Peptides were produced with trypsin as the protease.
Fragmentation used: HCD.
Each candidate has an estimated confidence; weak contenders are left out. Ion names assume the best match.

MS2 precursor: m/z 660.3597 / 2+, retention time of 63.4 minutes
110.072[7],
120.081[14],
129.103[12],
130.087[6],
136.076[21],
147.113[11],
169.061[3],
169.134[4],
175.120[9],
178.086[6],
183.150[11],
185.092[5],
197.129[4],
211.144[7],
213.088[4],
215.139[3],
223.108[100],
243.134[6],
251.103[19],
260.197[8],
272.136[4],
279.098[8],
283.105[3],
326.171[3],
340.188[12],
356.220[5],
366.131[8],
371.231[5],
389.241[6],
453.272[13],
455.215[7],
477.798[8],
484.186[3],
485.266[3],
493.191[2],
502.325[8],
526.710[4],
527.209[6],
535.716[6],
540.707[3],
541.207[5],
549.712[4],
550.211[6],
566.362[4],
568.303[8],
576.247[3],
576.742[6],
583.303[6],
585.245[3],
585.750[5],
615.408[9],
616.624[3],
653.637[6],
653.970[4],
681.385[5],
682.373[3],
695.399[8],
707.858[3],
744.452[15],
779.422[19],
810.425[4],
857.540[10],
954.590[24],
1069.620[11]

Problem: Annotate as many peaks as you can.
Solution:
223.108: a(2)
954.590: y(8)
136.076: immonium Y
251.103: b(2)
744.452: y(6)
453.272: PLEL internal
340.188: PLE internal
129.103: y(1)-H2O
1069.620: y(9)
147.113: y(1)
183.150: PL-CO internal
857.540: y(7)
615.408: y(5)
260.197: y(2)
279.098: YD internal
366.131: b(3)
477.798: y(8)++
502.325: y(4)
695.399: PLELIE internal
211.144: PL internal
455.215: DPLE internal
389.241: y(3)
243.134: LE internal
130.087: y(1)-NH3
356.220: LEL internal
371.231: y(3)-H2O
185.092: DP-CO internal
213.088: DP internal
485.266: ELIE internal
215.139: LE-CO internal
326.171: DPL internal

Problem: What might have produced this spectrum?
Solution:
1) SYDPLELIELK (very high)

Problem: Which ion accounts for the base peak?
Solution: Identity of m/z 223.108: a(2) - the first 2 residues (SY), charge 1+, minus CO.